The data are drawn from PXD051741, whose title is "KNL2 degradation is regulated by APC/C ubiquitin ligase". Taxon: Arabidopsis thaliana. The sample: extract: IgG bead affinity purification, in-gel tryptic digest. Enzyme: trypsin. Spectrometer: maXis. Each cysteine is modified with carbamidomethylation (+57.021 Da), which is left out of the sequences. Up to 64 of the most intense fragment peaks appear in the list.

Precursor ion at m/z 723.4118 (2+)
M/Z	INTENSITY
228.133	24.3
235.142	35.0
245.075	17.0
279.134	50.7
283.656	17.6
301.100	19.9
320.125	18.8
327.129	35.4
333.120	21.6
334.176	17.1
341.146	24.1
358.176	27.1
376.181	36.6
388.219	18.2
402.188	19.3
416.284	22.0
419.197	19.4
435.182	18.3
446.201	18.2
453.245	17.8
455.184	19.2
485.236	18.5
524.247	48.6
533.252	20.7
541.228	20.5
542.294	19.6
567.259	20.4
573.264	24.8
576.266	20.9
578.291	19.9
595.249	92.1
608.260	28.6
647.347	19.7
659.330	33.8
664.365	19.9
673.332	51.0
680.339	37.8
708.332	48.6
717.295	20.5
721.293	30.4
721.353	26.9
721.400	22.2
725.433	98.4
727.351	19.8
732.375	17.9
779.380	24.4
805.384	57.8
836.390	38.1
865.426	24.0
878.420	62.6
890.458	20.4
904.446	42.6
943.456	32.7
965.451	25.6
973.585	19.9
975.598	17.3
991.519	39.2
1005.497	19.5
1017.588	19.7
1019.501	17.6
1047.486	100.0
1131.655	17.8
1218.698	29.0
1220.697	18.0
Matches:
1. VQSSATETLLGVLK	90%
Modifications: none; Error: -3.2 ppm; Backbone bonds with an ion: 4 of 13; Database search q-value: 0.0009; Order not fixed by the main ion series: V1-Q2, S4-A5, T6-L10, G11-K14
Fragment ions: b2 at 228.133, y4 at 416.284, y9 at 973.585, y11 at 1131.655